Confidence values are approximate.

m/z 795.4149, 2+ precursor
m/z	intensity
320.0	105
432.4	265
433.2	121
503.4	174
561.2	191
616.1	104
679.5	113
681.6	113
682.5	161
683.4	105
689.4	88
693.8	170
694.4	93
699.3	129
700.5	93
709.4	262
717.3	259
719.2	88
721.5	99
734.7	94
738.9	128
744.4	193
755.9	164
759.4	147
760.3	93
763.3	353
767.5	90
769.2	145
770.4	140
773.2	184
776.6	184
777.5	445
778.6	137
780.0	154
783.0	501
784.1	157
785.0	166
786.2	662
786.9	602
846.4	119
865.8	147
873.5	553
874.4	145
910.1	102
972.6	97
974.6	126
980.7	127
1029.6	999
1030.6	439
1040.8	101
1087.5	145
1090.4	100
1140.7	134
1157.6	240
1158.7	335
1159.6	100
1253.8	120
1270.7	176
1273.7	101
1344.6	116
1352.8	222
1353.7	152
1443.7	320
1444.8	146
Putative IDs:
* ATM[+15.9949]LQGVEQLADAVK (almost certain)
Mods: oxidation on M3; Theoretical neutral mass: 1588.8131 Da; Precursor error: +1.4 ppm; Explained intensity: 50%; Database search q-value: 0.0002; Neutral mass: 1588.815 Da; Order not fixed by the main ion series: A1-T2
Peaks accounted for:
320.0	105	b3
432.4	265	y4
433.2	121	b4
503.4	174	y5
561.2	191	b5
616.1	104	unassigned
679.5	113	unassigned
681.6	113	unassigned
682.5	161	unassigned
683.4	105	unassigned
689.4	88	a7
693.8	170	unassigned
694.4	93	unassigned
699.3	129	unassigned
700.5	93	unassigned
709.4	262	y13 2+
717.3	259	b7
719.2	88	unassigned
721.5	99	unassigned
734.7	94	unassigned
738.9	128	unassigned
744.4	193	y7
755.9	164	unassigned
759.4	147	unassigned
760.3	93	unassigned
763.3	353	unassigned
767.5	90	unassigned
769.2	145	unassigned
770.4	140	unassigned
773.2	184	unassigned
776.6	184	unassigned
777.5	445	unassigned
778.6	137	unassigned
780.0	154	unassigned
783.0	501	unassigned
784.1	157	unassigned
785.0	166	unassigned
786.2	662	p-H2O 2+
786.9	602	unassigned
846.4	119	b8
865.8	147	unassigned
873.5	553	y8
874.4	145	y8 iso1
910.1	102	unassigned
972.6	97	y9
974.6	126	b9
980.7	127	unassigned
1029.6	999	y10
1030.6	439	y10 iso1
1040.8	101	unassigned
1087.5	145	b10
1090.4	100	unassigned
1140.7	134	unassigned
1157.6	240	y11
1158.7	335	b11
1159.6	100	b11 iso1
1253.8	120	unassigned
1270.7	176	y12
1273.7	101	b12
1344.6	116	b13
1352.8	222	unassigned
1353.7	152	unassigned
1443.7	320	b14
1444.8	146	b14 iso1

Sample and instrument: Sampled organism(s): Ceratopteris richardii. Sample details: run type: fraction series; material: frond extract; extract: native extract, size exclusion chromatography. Protein cleavage by trypsin. These spectra were measured on Orbitrap Fusion. The fragment scans are low resolution (about ±0.5 m/z).